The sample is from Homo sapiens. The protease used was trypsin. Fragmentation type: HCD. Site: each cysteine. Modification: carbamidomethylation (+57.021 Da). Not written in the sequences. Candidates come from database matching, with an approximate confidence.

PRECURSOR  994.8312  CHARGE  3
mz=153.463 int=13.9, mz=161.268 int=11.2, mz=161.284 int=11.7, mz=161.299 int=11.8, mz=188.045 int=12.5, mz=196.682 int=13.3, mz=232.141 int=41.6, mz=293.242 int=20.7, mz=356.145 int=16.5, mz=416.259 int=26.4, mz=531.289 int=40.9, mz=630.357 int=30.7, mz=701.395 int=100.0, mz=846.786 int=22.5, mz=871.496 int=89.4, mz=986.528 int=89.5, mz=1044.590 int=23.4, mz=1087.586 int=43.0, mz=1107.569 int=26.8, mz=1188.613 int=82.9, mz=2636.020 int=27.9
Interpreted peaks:
y2+	232.141
y4+	416.259
y5+	531.289
y6+	630.357
y7+	701.395
y9+	871.496
y10+	986.528
y11+	1087.586
y12+	1188.613
Candidate sequences:
1) ANLDGSQHEDIITTGLQTTDGLAVDAIGR as its M+1 isotope (0.75)
2) AN(deam)LDGSQHEDIITTGLQTTDGLAVDAIGR (0.10)
3) none of these (0.15)
Neutral mass: 2981.472 Da (M+1 peak)